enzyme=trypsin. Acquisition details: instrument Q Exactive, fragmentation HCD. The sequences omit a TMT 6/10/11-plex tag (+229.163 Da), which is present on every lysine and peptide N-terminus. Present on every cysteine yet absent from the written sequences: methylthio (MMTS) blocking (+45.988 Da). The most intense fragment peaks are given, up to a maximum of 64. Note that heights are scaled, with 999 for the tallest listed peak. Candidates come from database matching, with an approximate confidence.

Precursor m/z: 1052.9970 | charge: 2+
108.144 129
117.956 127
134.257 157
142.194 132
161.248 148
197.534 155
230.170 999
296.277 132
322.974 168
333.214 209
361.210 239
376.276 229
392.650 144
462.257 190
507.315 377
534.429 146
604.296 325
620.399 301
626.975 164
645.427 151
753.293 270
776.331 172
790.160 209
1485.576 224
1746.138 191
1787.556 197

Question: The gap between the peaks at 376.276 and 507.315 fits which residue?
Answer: The spacing comes out at 131.039. That corresponds to methionine (M), residue mass 131.040.

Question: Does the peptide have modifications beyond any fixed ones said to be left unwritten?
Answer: No, there is none to report.

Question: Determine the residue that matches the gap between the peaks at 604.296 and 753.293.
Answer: The interval measures 148.997 and matches cysteine (C) with methylthio (MMTS) blocking, residue mass 148.997.

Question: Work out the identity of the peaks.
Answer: cleaved tag = 230.170; a1 = 333.214; b1 = 361.210; y1 = 376.276; a2 = 462.257; y2 = 507.315; b3 = 604.296; y3 = 620.399; b4 = 753.293; b10 = 1485.576

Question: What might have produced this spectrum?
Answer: MENCPDELYDIMK
Probability: 99%

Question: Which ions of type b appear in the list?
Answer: b1, b3, b4 and b10.

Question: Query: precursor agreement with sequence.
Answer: m/z (calc) = 1052.9950; error = +1.9 ppm.